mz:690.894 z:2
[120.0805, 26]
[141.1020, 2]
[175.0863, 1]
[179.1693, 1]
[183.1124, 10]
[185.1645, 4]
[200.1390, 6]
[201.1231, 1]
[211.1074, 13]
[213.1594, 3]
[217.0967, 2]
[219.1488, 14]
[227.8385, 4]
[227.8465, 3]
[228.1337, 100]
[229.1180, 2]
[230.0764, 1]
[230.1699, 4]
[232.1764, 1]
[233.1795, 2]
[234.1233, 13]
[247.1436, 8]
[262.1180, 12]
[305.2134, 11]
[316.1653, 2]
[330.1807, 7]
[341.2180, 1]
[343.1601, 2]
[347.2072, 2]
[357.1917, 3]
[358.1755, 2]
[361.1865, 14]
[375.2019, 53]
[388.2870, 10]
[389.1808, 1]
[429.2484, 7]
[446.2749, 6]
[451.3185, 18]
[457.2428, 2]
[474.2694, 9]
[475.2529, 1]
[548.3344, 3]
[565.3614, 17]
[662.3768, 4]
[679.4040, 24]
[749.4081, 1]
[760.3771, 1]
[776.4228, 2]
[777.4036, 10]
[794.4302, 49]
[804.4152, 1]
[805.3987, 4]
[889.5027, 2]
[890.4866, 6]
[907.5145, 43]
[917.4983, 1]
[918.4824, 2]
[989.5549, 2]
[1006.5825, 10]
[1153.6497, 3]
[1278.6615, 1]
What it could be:
#1 INFVIDNNK[+304.2071], 0.99
PTMs: a TMTpro tag on K9 | Molecular formula: C56[13C]7H102N14[15N]2O18 | Explained intensity: 88% | Source protein: Cold shock domain-containing protein E1 (CSDE1, O75534) | Species: Homo sapiens | Neutral mass: 1379.773 Da | Residues whose order the peaks leave open: I1-N2
Annotated peaks:
120.0805,imm. F
185.1645,internal VI-CO
200.1390,a2
201.1231,internal ID-CO
211.1074,b2-NH3
213.1594,internal VI
219.1488,internal FV-CO
228.1337,b2
229.1180,internal ID
230.0764,internal DN
234.1233,internal NF-CO
247.1436,internal FV
262.1180,internal NF
305.2134,intact tag
343.1601,internal IDN
347.2072,a3
357.1917,b3-H2O
358.1755,b3-NH3
361.1865,internal NFV
375.2019,b3
446.2749,a4
451.3185,y1
457.2428,b4-NH3
474.2694,b4
475.2529,internal FVID
548.3344,y2-NH3
565.3614,y2
662.3768,y3-NH3
679.4040,y3
776.4228,y4-H2O
777.4036,y4-NH3
794.4302,y4
889.5027,y5-H2O
890.4866,y5-NH3
907.5145,y5
989.5549,y6-NH3
1006.5825,y6
1153.6497,y7

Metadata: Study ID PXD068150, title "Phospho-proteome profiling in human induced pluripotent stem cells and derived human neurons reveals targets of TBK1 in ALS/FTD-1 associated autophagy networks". Material from Homo sapiens was analysed. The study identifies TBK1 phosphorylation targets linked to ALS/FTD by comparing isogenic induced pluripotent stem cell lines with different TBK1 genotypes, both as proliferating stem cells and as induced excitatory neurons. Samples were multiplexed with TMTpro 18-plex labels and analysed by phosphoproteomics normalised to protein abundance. Experimental condition: method: TMTpro 18-plex, Orbitrap HCD MS2. Cleaved with trypsin. Spectra were acquired by HCD fragmentation.